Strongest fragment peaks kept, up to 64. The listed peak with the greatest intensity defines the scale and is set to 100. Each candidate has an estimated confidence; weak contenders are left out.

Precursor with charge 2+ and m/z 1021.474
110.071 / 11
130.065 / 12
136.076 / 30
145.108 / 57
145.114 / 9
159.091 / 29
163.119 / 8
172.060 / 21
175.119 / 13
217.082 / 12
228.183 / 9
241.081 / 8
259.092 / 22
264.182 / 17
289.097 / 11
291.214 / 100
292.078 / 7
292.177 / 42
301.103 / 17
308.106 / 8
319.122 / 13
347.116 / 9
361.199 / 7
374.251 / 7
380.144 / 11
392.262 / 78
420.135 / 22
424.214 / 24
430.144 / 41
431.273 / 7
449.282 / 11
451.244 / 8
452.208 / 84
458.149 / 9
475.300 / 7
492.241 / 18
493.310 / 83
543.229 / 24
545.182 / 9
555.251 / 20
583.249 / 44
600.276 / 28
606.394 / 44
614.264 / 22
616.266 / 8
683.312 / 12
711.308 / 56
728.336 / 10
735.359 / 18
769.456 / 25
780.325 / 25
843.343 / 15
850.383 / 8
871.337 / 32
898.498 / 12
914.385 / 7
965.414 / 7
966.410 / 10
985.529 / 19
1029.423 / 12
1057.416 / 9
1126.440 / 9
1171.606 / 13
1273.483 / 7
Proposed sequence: (itraq4)-FC(cam)MQC(cam)WSEYLTTK(itraq4)
How sure: 99%
Modifications: an iTRAQ 4-plex tag on the N-terminus, carbamidomethylation on C2, carbamidomethylation on C5 and an iTRAQ 4-plex tag on K13 | Molecular formula: C85[13C]6H136N20[15N]2O25S3 | Theoretical neutral mass: 2040.9351 Da | Matched intensity: 70%
Assigned peaks:
110.071 / 11 ?
130.065 / 12 ?
136.076 / 30 imm Y
145.108 / 57 intact tag
145.114 / 9 ?
159.091 / 29 imm W
163.119 / 8 ?
172.060 / 21 ?
175.119 / 13 ?
217.082 / 12 internal SE
228.183 / 9 ?
241.081 / 8 ?
259.092 / 22 ?
264.182 / 17 a1
289.097 / 11 internal QC(cam)
291.214 / 100 y1
292.078 / 7 internal C(cam)M
292.177 / 42 b1
301.103 / 17 ?
308.106 / 8 ?
319.122 / 13 internal C(cam)W-CO
347.116 / 9 internal C(cam)W
361.199 / 7 ?
374.251 / 7 y2-H2O
380.144 / 11 internal SEY
392.262 / 78 y2
420.135 / 22 internal C(cam)MQ
424.214 / 24 a2
430.144 / 41 ?
431.273 / 7 ?
449.282 / 11 ?
451.244 / 8 ?
452.208 / 84 b2
458.149 / 9 ?
475.300 / 7 y3-H2O
492.241 / 18 ?
493.310 / 83 y3
543.229 / 24 ?
545.182 / 9 ?
555.251 / 20 a3
583.249 / 44 b3
600.276 / 28 ?
606.394 / 44 y4
614.264 / 22 ?
616.266 / 8 ?
683.312 / 12 a4
711.308 / 56 b4
728.336 / 10 ?
735.359 / 18 ?
769.456 / 25 y5
780.325 / 25 ?
843.343 / 15 a5
850.383 / 8 ?
871.337 / 32 b5
898.498 / 12 y6
914.385 / 7 ?
965.414 / 7 ?
966.410 / 10 ?
985.529 / 19 y7
1029.423 / 12 a6
1057.416 / 9 b6
1126.440 / 9 b7-H2O
1171.606 / 13 y8
1273.483 / 7 b8

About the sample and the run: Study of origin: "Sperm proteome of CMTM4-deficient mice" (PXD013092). The sample originates from Mus musculus. Conditions of this sample: material: sperm; itraq mix: Cmtm4 knockout and wild type. Proteins were subjected to digestion with trypsin. Instrument used: Q Exactive.